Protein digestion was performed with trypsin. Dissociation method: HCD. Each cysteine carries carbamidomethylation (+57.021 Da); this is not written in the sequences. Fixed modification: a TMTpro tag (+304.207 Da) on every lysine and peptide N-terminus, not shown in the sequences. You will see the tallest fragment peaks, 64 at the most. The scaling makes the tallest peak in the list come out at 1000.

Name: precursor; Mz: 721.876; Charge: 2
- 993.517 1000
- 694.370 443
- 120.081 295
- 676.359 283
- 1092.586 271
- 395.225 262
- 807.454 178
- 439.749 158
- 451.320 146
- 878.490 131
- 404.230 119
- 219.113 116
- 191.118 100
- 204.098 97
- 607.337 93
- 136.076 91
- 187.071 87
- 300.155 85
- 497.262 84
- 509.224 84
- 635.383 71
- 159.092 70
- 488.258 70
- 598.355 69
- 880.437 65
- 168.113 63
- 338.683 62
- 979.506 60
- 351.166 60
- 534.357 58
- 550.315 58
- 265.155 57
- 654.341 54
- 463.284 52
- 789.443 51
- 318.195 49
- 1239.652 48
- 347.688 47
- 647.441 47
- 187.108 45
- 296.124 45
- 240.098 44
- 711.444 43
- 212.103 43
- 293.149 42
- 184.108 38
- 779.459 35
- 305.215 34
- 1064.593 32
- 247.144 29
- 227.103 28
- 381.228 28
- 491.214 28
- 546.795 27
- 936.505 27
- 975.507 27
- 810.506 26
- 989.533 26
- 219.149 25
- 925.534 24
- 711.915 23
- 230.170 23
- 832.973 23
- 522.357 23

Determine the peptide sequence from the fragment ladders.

Charge 2+ and m/z 721.876 put the neutral mass of the precursor at 1441.737 Da.

The b series goes from the N-terminus, and its starting value is a proton (1.007):
b2 463.284: +462.277 = a gap consistent with A + S, or G + T, after taking off the terminal +304.21
b3 550.315: +87.031 = S
b4 607.337: +57.022 = G
b5 694.370: +87.033 = S
b6 807.454: +113.084 = L/I
b7 878.490: +71.036 = A
b8 993.517: +115.027 = D
b9 1092.586: +99.069 = V
b10 1239.652: +147.066 = F
From the end of the b ladder to the whole peptide (MH+, less water): 185.08 = a gap consistent with A + N, or G + Q

That gives <462.277>SGSLADVF<185.08>; these steps do not settle the rest. L is written for L/I.

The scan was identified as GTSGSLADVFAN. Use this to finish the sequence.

462.277: (tmtpro)-GT, 462.276 by calculation
185.08: AN, 185.080 by calculation
Peptide mass: 1441.737 Da (calculated).

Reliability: 0.99
Peaks accounted for: 204.098 is y_2 +AN; 351.166 is y_3 +F; 463.284 is b_2 +GT; 550.315 is b_3 +S; 607.337 is b_4 +G; 694.370 is b_5 +S; 807.454 is b_6 +L; 878.490 is b_7 +A; 993.517 is b_8 +D; 1092.586 is b_9 +V; 1239.652 is b_10 +F; 187.071 is y_2-NH3; 676.359 is b_5-H2O; 789.443 is b_6-H2O; 975.507 is b_8-H2O; 779.459 is a_6; 1064.593 is a_9; 191.118 is internal FA-CO; 219.113 is internal FA; 219.149 is internal VF-CO; 247.144 is internal VF; 300.155 is internal LAD; 120.081 is imm(F); 305.215 is intact tag